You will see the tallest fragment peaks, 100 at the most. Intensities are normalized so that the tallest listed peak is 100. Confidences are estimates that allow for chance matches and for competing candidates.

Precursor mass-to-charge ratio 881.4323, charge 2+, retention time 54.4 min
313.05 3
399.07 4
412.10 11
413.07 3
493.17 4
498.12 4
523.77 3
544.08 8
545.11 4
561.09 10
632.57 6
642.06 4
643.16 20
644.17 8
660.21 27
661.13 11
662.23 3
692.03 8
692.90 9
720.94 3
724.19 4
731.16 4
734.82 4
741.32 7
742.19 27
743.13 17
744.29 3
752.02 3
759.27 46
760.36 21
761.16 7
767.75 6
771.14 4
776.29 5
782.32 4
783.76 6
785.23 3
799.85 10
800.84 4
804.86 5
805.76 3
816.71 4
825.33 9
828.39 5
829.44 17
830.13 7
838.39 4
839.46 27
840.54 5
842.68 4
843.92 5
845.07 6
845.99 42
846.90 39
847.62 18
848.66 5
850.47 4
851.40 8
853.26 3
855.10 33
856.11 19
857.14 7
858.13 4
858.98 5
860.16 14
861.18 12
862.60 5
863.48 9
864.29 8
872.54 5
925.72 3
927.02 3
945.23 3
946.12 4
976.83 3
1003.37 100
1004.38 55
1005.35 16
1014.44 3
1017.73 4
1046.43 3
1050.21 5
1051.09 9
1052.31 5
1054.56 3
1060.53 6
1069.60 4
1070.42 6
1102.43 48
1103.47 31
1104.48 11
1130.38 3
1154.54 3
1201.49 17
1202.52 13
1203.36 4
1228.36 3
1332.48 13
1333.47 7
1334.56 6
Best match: (cam)-GESVMVVPTLSEEEAK
Chance of being right: 40%
Not ruled out: GE(cam)SVMVVPTLSEEEAK - 25%; none of these - 35%
Same sequence; the site is what is uncertain.
Fragment matches, taking the likeliest candidate:
y9: 1003.37
y10: 1102.43
y11: 1201.49
y12: 1332.48
b5: 561.09
b6: 660.21
b7: 759.27
b10: 1070.42
b3-H2O: 313.05
b4-H2O: 412.10
b5-NH3: 544.08
b6-NH3: 643.16
b7-H2O: 741.32
b7-NH3: 742.19
b8-H2O: 838.39
a7: 731.16
b5-NH3 isotope: 545.11
b6-NH3 isotope: 644.17
b6 isotope: 661.13
b7-NH3 isotope: 743.13
b7 isotope: 760.36
y9 isotope: 1004.38
y10 isotope: 1103.47
y11 isotope: 1202.52
y12 isotope: 1333.47

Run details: Recorded for this sample: material: liver. Digestion of the proteins employed trypsin. Acquired with CID fragmentation. Fragments were measured at unit resolution, so match them within 0.5 m/z.